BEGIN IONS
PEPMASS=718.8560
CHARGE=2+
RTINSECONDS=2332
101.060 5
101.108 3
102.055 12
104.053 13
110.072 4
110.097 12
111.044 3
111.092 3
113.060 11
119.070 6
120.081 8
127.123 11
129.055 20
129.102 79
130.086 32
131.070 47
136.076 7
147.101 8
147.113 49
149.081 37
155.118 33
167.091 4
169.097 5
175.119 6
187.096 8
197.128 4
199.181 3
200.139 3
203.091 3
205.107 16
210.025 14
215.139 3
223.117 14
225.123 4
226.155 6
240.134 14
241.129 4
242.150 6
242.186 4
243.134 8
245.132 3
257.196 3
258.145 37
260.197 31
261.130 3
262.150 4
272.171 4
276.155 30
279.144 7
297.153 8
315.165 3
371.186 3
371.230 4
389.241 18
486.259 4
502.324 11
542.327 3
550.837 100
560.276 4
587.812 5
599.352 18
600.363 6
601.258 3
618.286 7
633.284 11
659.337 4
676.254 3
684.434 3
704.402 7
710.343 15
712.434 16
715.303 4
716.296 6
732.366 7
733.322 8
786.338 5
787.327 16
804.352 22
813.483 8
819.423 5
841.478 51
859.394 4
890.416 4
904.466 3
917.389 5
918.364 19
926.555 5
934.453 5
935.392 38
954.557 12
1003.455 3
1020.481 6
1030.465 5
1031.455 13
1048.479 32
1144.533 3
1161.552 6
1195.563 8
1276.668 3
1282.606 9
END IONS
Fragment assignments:
147.113: y1 +K
276.155: y2 +E
389.241: y3 +I
502.324: y4 +L
704.402: y6 +AM
819.423: y7 +D
934.453: y8 +D
1195.563: y10 +FN
1282.606: y11 +S
155.118: b1 +(+26.02)-K
242.150: b2 +S
618.286: b5 +FND
733.322: b6 +D
804.352: b7 +A
935.392: b8 +M
1048.479: b9 +L
1161.552: b10 +I
129.102: y1-H2O
130.086: y1-NH3
258.145: y2-H2O
371.230: y3-H2O
633.284: y11-NH3++
225.123: b2-NH3
601.258: b5-NH3
715.303: b6-H2O
716.296: b6-NH3
786.338: b7-H2O
787.327: b7-NH3
917.389: b8-H2O
918.364: b8-NH3
1030.465: b9-H2O
1031.455: b9-NH3
1144.533: b10-NH3
127.123: a1
1020.481: a9
710.343: precursor-NH3++
215.139: IE-CO internal
243.134: IE internal
245.132: ML internal
101.108: imm K
102.055: imm E
104.053: imm M
120.081: imm F
ID: (+26.02)-KSFNDDAMLIEK, probable
Mods: an acetaldehyde adduct on the N-terminus
Error: -3.0 ppm
Intensity explained: 51%
From protein: Methylcrotonoyl-CoA carboxylase subunit alpha, mitochondrial (MCCC1, Q96RQ3)
Observed mass: 1435.697 Da
Stretches of unproven order: F3-N4

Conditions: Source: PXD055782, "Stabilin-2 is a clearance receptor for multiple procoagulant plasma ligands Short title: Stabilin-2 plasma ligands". Derived from Homo sapiens. The study looks for plasma proteins cleared by the receptor stabilin-2, whose damaging variants are linked to venous thrombosis. Cells stably expressing stabilin-2 fused to TurboID were incubated with human plasma and biotin. Biotinylated proteins from endocytic vesicles were purified on streptavidin and identified by mass spectrometry to find stabilin-2 specific ligands. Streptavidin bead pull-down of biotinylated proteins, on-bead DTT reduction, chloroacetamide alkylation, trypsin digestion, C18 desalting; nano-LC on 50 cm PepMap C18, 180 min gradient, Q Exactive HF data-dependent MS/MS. Sample details: material: cultured cells incubated with human plasma; treatment: human plasma and biotin (TurboID proximity labeling); extract: streptavidin pull-down of biotinylated proteins. enzyme=trypsin. Fragmentation type: HCD.